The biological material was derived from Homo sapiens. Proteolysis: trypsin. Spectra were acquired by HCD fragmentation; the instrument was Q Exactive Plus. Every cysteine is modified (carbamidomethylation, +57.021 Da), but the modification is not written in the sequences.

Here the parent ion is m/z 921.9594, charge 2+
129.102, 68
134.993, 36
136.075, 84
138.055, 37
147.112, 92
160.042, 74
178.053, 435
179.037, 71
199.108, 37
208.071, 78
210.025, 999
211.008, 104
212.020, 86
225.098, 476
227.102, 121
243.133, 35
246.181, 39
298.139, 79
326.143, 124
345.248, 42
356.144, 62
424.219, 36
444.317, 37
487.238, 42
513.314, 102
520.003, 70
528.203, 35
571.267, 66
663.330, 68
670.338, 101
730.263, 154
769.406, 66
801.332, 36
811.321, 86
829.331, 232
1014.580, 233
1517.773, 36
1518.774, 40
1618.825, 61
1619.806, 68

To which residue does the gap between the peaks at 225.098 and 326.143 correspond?
The residue matching the gap of 101.045 is threonine (T), residue mass 101.048.

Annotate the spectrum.
  147.112 y1+
  246.181 y2+
  345.248 y3+
  444.317 y4+
  1014.580 y10+
  1517.773 y15+
  1618.825 y16+
  225.098 b2+
  326.143 b3+
  528.203 b5+
  730.263 b7+
  829.331 b8+
  129.102 y1-H2O+
  811.321 b8-H2O+
  801.332 a8+
  571.267 int(PSGVTE)
  1518.774 y15+ iso1

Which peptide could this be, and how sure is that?
1. SHTSDSDVPSGVTEVVVK (secure, 99%)

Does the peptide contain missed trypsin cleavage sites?
It has none.